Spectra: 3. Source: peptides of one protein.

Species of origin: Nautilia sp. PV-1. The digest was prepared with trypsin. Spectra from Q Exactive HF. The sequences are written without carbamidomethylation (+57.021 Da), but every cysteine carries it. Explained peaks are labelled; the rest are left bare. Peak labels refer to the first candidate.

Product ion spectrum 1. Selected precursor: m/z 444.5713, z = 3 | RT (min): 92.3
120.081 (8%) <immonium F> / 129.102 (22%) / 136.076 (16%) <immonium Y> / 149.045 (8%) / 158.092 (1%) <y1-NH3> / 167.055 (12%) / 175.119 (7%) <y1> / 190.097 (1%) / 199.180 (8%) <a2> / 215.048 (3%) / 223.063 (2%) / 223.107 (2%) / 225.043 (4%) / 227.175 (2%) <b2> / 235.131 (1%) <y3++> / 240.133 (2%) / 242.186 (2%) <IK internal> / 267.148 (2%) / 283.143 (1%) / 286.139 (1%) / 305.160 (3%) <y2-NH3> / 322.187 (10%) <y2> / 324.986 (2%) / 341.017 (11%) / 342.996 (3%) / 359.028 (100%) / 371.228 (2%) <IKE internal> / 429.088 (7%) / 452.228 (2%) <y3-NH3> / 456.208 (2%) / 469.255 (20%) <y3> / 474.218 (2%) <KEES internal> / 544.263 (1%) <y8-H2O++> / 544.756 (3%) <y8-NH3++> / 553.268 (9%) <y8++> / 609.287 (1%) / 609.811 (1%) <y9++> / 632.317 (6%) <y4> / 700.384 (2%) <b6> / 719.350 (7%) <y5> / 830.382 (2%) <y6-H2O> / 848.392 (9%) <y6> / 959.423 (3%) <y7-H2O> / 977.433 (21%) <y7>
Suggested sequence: IIKEESYFFR
Confidence in the match: 99%

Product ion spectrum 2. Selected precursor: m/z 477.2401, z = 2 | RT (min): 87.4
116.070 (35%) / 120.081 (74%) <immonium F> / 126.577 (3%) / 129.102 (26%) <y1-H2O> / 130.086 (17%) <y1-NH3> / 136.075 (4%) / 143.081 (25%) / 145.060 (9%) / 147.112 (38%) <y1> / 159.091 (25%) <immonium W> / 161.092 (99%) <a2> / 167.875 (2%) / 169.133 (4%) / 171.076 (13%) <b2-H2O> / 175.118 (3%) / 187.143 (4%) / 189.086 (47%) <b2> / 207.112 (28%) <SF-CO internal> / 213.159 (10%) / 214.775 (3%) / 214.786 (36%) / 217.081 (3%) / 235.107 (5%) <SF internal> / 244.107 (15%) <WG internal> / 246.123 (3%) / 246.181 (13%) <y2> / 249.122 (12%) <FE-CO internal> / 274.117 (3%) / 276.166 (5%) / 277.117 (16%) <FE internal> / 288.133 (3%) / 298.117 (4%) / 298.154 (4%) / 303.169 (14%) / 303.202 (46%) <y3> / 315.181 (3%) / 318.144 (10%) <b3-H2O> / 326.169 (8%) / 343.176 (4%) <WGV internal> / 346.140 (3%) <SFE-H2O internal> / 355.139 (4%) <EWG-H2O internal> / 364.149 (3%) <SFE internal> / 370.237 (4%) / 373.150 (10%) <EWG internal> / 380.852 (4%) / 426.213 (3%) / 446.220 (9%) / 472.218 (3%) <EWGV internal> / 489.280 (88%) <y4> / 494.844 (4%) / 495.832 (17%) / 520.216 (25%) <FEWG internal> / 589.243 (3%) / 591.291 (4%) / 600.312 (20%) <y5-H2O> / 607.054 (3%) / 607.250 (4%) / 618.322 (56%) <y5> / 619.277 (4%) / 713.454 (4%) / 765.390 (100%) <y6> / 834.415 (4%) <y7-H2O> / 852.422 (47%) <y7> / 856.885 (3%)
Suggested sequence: TSFEWGVK
Confidence in the match: 99%

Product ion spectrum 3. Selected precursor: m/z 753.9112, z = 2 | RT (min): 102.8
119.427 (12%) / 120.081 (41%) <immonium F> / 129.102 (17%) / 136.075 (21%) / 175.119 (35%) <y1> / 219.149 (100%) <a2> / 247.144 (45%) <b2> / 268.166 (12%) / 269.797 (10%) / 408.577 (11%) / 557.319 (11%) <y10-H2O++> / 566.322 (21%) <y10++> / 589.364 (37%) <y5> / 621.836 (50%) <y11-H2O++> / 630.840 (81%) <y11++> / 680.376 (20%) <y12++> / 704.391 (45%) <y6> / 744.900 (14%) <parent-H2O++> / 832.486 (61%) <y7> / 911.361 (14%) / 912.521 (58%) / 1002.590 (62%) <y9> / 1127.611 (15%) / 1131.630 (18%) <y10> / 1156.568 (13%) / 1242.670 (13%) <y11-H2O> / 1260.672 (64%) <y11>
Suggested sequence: FVEEGLKDLSITR
Confidence in the match: 99%

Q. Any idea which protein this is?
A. Methionine--tRNA ligase (metG, B9L5J8, Nautilia profundicola).

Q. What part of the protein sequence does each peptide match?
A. IIKEESYFFR (157-166), FVEEGLKDLSITR (196-208), TSFEWGVK (209-216).

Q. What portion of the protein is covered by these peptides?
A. In residues: 31 of 635, or 5%.